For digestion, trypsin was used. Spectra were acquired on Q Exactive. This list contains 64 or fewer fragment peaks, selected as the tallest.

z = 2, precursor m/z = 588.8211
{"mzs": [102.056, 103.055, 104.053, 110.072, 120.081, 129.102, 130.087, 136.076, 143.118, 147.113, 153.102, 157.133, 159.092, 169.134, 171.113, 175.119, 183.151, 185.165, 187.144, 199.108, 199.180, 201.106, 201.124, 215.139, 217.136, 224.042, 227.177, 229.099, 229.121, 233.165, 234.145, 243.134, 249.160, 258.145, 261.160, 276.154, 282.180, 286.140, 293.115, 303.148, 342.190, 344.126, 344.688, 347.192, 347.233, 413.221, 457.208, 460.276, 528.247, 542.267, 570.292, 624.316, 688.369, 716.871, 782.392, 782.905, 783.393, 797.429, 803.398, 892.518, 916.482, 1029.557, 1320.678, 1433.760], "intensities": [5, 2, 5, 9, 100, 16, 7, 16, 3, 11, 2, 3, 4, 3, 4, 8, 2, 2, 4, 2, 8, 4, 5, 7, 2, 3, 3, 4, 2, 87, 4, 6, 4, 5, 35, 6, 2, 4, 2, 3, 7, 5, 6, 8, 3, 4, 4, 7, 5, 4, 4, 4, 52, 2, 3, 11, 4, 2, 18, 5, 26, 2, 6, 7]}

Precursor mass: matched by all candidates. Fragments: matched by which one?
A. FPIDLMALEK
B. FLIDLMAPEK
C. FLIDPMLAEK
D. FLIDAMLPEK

Choice C (FLIDPMLAEK).

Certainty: 99%
Marked peaks: y1 (147.113), y2 (276.154), y3 (347.192), y4 (460.276), y6 (688.369), y6 2+ (344.688), y7 (803.398), y8 (916.482), y9 (1029.557), b2 (261.160), y1-H2O (129.102), y1-NH3 (130.087), y2-H2O (258.145), a2 (233.165), internal LI-CO (199.180), internal PM-CO (201.106), internal LI (227.177), internal PM (229.099), internal DPM (344.126), internal PMLA (413.221), internal IDPM (457.208), internal PMLAE (542.267), imm E (102.056), imm M (104.053), imm F (120.081)